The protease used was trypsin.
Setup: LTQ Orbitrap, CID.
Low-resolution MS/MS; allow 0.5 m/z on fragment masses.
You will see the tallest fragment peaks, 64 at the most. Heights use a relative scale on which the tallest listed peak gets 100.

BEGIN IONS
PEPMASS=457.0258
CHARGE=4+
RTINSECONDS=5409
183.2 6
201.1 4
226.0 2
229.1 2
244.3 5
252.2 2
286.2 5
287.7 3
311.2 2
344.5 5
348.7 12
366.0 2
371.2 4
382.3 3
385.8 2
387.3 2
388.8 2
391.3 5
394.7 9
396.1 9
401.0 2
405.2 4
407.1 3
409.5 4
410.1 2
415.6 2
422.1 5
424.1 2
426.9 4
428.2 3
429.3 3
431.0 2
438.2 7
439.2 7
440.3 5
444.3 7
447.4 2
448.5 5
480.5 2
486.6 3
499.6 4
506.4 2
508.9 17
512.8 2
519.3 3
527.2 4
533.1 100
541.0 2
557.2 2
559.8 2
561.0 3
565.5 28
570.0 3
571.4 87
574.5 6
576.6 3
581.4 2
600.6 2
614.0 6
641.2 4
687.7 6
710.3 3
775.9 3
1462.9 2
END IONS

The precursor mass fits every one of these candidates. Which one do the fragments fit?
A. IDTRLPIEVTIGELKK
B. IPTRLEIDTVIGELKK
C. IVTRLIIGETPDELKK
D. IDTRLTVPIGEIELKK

Option: A; peptide: IDTRLPIEVTIGELKK. b and y ion matches: 22 for A, 12 for B, 10 for C and 11 for D.

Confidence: confident
Assigned peaks:
533.1 y14 3+
571.4 y15 3+
565.5 y10 2+
508.9 y9 2+
348.7 b6 2+
396.1 b7-H2O 2+
394.7 y7 2+
444.3 y8 2+
614.0 y11 2+
574.5 y5
201.1 a2
519.3 b9 2+
570.0 b10 2+
287.7 y5 2+
775.9 b14 2+
229.1 b2
581.4 b5-H2O